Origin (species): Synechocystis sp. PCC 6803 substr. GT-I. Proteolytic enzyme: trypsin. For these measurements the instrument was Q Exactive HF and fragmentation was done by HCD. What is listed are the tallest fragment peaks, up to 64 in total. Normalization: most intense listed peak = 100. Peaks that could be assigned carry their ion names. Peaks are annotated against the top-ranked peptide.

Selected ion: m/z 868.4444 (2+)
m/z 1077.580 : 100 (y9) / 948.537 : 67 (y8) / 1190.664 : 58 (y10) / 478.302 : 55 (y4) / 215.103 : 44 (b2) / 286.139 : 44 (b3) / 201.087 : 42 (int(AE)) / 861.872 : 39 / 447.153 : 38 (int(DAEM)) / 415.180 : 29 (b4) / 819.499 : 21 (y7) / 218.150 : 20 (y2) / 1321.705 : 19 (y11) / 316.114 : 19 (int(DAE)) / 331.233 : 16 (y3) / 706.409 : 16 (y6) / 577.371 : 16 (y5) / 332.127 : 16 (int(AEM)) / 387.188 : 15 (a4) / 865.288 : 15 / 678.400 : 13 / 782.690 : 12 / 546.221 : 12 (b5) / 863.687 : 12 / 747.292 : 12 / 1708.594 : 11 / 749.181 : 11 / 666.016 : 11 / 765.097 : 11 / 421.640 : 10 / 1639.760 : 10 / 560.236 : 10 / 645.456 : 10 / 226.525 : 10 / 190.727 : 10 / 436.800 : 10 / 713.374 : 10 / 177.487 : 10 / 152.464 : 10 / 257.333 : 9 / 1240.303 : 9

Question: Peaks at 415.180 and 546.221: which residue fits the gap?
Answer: Spacing 131.041 -> methionine (M), residue mass 131.040.

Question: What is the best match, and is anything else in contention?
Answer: VDAEMLEELEVFLAK
Estimated confidence: firm, 99%

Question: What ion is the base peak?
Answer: m/z 1077.580, ion y9, the last 9 residues (EELEVFLAK), charge 1+.

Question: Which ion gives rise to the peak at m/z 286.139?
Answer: m/z 286.139 is identified as b3, representing the first 3 residues (VDA), charge 1+.

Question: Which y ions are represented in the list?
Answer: y2, y3, y4, y5, y6, y7, y8, y9, y10 and y11.

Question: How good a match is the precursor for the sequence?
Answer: Theoretical m/z 868.4448; mass error -0.4 ppm.